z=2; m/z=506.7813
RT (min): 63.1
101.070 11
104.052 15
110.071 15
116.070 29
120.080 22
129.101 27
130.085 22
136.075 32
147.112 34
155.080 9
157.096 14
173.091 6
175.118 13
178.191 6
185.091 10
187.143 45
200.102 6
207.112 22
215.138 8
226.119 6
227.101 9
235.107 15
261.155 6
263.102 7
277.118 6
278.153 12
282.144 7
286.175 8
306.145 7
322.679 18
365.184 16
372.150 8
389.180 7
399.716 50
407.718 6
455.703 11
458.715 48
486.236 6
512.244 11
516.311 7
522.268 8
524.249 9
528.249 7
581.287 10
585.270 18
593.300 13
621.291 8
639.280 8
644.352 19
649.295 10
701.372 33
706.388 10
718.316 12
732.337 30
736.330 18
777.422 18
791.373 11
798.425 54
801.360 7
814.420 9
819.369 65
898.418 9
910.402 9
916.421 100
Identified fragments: 175.118 -> y_1 +R, 644.352 -> y_5, 322.679 -> y_5^2, 701.372 -> y_6 +G, 798.425 -> y_7 +P, 399.716 -> y_7^2, 215.138 -> b_2 +TL, 187.143 -> a_2
Proposed peptide: TLPGPSWVR, probability 0.99
Modified residues: none; Molecular formula: C47H73N13O12; Mass error: -2.1 ppm; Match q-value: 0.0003; Protein match: Alpha-ketoglutarate-dependent dioxygenase alkB homolog 7, mitochondrial (ALKBH7, Q9BT30); Protein positions: 11-19; Organism: Homo sapiens

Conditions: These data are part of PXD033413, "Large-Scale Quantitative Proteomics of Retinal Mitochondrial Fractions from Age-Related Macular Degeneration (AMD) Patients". The sample was sourced from Homo sapiens. Conditions of this sample: material: retinal pigment epithelium, organelle-enriched fraction; clinical group: no AMD (Minnesota Grading System stage 1). Peptides were produced with trypsin as the protease. Instrument: Orbitrap Fusion Lumos.